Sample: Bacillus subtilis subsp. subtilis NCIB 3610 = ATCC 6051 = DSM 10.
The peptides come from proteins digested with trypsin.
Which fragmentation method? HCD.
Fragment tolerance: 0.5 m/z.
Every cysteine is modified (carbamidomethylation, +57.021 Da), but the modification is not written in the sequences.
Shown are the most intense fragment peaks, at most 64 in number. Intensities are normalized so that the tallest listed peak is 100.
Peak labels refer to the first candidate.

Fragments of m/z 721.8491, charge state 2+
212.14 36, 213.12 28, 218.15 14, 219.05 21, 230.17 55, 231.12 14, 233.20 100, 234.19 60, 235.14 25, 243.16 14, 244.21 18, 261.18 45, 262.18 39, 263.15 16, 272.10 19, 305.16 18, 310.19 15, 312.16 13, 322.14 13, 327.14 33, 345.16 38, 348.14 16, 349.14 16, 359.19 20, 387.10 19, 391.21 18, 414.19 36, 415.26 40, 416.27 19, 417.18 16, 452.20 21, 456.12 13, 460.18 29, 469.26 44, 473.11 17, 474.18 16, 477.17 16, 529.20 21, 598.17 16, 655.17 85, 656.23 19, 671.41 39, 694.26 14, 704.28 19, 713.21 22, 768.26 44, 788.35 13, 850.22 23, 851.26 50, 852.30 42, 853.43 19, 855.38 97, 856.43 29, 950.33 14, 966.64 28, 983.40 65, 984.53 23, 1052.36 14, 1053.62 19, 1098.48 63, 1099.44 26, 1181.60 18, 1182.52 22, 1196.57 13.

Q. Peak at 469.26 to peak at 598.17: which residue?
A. Measured gap 128.91 versus residue mass 129.04: a match to glutamate (E).

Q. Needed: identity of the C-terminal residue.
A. Arginine, i.e. R.

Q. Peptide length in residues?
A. Its length is 12 residues.

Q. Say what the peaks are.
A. 322.14 y2 +FR, 469.26 y3 +F, 598.17 y4 +E, 655.17 y5 +G, 768.26 y6 +L, 855.38 y7 +S, 983.40 y8 +Q, 1098.48 y9 +D, 671.41 y11^2+ +KD, 230.17 b2 +TK, 345.16 b3 +D, 460.18 b4 +D, 788.35 b7 +QSL, 305.16 y2-17, 452.20 y3-17, 212.14 b2-18, 327.14 b3-18, 656.23 y5 isotope, 856.43 y7 isotope, 984.53 y8 isotope, 1099.44 y9 isotope

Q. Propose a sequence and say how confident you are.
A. TKDDQSLGEFFR, firm

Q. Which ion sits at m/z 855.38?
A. You are looking at y7 at m/z 855.38, which corresponds to the last 7 residues (SLGEFFR), charge 1+.

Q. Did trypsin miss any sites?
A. Missed sites: 1, after K2.

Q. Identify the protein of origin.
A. Coproporphyrinogen III oxidase (cgoX, P32397), residues 146 to 157.